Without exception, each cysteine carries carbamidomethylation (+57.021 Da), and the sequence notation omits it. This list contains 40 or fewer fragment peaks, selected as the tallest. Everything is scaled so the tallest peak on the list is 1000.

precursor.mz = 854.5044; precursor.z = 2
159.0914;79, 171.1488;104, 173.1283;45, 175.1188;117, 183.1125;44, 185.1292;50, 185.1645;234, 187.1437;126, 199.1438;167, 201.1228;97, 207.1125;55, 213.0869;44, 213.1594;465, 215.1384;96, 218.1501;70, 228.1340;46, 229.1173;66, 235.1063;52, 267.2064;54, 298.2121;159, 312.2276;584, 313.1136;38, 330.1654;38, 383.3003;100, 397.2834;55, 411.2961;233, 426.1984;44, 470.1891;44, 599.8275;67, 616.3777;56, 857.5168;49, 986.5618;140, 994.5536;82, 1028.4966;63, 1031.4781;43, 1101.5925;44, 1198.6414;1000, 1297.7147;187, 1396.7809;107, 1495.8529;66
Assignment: IVVVVPDEQLSLAIGR, probability 0.99
Mods: none | Molecular formula: C77H134N20O23 | Theoretical neutral mass: 1706.9931 Da | Backbone bonds with an ion: 9 of 15 | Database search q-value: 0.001 | Measured neutral mass: 1706.994 Da
Explained peaks: 171.1488: VV-28 internal; 173.1283: LS-28 internal; 175.1188: y1; 183.1125: LS-18 internal; 185.1292: LA internal; 185.1645: a2; 199.1438: VV internal; 201.1228: LS internal; 213.0869: PD internal; 213.1594: b2; 298.2121: VVV internal; 312.2276: b3; 383.3003: a4; 397.2834: VVVV internal; 411.2961: b4; 470.1891: PDEQ internal; 599.8275: y11(2+); 616.3777: y6; 857.5168: y8; 986.5618: y9; 1101.5925: y10; 1198.6414: y11; 1297.7147: y12; 1396.7809: y13; 1495.8529: y14

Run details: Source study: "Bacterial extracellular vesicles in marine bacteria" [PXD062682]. Survey of bacterial extracellular vesicles (BEVs) in surface waters along a South Pacific Ocean transect, comparing BEV protein cargo with the cellular metaproteome across oceanic provinces (upwelling, transition, gyre, western region). Cleavage enzyme: trypsin. Spectra were acquired by HCD fragmentation; the instrument was Q Exactive HF.